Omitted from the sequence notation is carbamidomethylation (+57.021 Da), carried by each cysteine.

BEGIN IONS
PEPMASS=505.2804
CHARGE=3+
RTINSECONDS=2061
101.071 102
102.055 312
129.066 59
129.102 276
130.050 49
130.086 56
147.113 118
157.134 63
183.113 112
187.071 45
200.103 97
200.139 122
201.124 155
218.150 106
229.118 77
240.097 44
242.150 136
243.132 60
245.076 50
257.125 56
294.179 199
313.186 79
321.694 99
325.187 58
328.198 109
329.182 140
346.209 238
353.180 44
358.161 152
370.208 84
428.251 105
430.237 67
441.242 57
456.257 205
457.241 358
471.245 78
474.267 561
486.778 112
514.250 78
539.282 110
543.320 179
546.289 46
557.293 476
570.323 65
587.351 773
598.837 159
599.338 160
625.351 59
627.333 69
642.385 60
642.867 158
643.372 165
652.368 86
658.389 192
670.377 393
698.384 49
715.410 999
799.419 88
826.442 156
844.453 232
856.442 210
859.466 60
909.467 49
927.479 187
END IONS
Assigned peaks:
- 147.113: y1
- 218.150: y2
- 346.209: y3
- 474.267: y4
- 587.351: y5
- 294.179: y5 2+
- 658.389: y6
- 715.410: y7
- 844.453: y8
- 200.139: b2
- 428.251: b4
- 557.293: b5
- 670.377: b6
- 799.419: b7
- 856.442: b8
- 927.479: b9
- 129.102: y1-H2O
- 130.086: y1-NH3
- 201.124: y2-NH3
- 328.198: y3-H2O
- 329.182: y3-NH3
- 456.257: y4-H2O
- 457.241: y4-NH3
- 570.323: y5-NH3
- 698.384: y7-NH3
- 826.442: y8-H2O
- 183.113: b2-NH3
- 539.282: b5-H2O
- 652.368: b6-H2O
- 909.467: b9-H2O
- 642.385: a6
- 129.066: internal GA
- 187.071: internal EG
- 200.103: internal QA
- 229.118: internal LD
- 242.150: internal LQ
- 243.132: internal EL
- 245.076: internal DE
- 257.125: internal QQ
- 313.186: internal ALQ
- 358.161: internal LDE
- 370.208: internal LQQ
- 441.242: internal ALQQ
- 471.245: internal LDEL
- 101.071: Imm-Q
- 102.055: Imm-E
Proposed sequence: AKLDELEGALQQAK
Reliability: 0.99
Runners-up: none found
Elemental formula: C65H112N18O23; Cleavages seen: 11 of 13; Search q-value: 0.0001; Neutral mass: 1512.819 Da; Order taken from the database: A1-K2, L3-D4

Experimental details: The sample: run type: standard; material: synthetic tryptic peptide pool. Instrument: Orbitrap Fusion ETD (fragmentation by HCD). Source: synthetic peptides.